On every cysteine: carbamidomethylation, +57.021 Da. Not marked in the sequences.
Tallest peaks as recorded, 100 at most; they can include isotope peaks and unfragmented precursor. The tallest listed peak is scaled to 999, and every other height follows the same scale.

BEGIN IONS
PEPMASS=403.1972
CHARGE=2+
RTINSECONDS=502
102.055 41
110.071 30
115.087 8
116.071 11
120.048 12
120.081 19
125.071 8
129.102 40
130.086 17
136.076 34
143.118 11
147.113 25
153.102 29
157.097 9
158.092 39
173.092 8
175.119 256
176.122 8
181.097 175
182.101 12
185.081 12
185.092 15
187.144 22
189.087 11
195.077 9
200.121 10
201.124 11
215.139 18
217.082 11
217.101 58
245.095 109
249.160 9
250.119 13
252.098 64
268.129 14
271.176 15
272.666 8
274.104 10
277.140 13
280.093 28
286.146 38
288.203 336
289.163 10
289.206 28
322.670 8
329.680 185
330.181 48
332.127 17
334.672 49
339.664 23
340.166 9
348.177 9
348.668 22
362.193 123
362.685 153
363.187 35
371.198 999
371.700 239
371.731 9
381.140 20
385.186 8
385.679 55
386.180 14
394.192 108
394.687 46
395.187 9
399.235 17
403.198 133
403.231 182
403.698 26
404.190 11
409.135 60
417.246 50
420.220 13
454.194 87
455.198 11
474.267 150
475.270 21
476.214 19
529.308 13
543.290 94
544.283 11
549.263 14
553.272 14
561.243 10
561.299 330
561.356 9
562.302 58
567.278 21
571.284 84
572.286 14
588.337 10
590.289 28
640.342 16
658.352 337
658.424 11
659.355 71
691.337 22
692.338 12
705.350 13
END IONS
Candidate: M(ox)PSGEIR
Certainty: 0.99
Modified residues: oxidation on M1
Mass error: -0.2 ppm
Share of listed intensity explained: 72%
Precursor neutral mass: 804.380 Da
Peak assignments: imm(E) = 102.055, a1 = 120.048, int. PS-CO = 157.097, y1-NH3 = 158.092, y1 = 175.119, y1 isotope = 176.122, b2-CH4SO = 181.097, b2-CH4SO isotope = 182.101, int. PS = 185.092, a2 = 217.101, b2 = 245.095, b3-CH4SO = 268.129, y2-NH3 = 271.176, int. SGE = 274.104, y2 = 288.203, y2 isotope = 289.206, y6 2+ = 329.680, y6 2+ isotope = 330.181, b3 = 332.127, parent-CH4SO 2+ = 371.198, parent-CH4SO 2+ isotope = 371.700, parent-H2O 2+ = 394.192, parent-NH3 2+ = 394.687, parent-NH3 2+ isotope = 395.187, y3-H2O = 399.235, parent 2+ = 403.198, parent 2+ isotope = 403.698, y3 = 417.246, b5-CH4SO = 454.194, b5-CH4SO isotope = 455.198, y4 = 474.267, y4 isotope = 475.270, y5-H2O = 543.290, y5 = 561.299, y5 isotope = 562.302, b6-CH4SO = 567.278, y6-H2O = 640.342, y6 = 658.352, y6 isotope = 659.355

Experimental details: Protease for the digest: trypsin. MS2 spectra: HCD, acquired on Orbitrap Exploris 480.